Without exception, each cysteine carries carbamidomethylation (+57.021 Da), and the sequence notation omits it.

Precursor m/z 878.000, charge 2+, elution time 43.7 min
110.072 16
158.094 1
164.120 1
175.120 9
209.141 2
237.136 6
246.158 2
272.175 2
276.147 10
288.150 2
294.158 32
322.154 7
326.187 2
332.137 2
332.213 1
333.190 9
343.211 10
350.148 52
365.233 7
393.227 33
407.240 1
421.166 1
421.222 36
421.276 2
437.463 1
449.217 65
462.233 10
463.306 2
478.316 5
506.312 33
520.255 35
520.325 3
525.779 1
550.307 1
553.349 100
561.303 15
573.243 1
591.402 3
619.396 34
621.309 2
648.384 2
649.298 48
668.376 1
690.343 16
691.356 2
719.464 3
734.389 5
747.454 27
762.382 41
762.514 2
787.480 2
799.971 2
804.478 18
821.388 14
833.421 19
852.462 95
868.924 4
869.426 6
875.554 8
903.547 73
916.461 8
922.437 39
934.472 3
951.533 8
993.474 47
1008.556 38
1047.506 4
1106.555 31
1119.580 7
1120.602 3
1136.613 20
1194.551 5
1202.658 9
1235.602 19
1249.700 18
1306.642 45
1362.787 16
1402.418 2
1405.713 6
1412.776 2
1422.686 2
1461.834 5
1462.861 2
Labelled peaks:
ion	m/z
imm H	110.072
y1-NH3	158.094
y1	175.120
int. VH-CO	209.141
int. VH	237.136
y2	246.158
b3-H2O	276.147
b3	294.158
y3-NH3	326.187
y3	343.211
a4	365.233
b4	393.227
int. HVLL	463.306
a5	478.316
b5	506.312
y5	553.349
a6	591.402
b6	619.396
y6	668.376
a7	719.464
b7	747.454
b8	804.478
y8	852.462
a9	875.554
b9	903.547
y9	951.533
y10	1008.556
y11-NH3	1119.580
y11	1136.613
b12	1202.658
y12	1249.700
y13	1362.787
Best match: GVHVLLQGVPSDPLPAR
Confidence: 90%
Mods: none | Intensity explained: 50% | Bond coverage: 12 of 16 | Protein: Sorting nexin-15 (SNX15, Q9NRS6) | Position in protein: 298-314 | Precursor neutral mass: 1753.985 Da | Order not shown by the fragments: G1-H3, P10-S11, P13-L14

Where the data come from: Organism(s): Homo sapiens. Fragment ions were generated by HCD.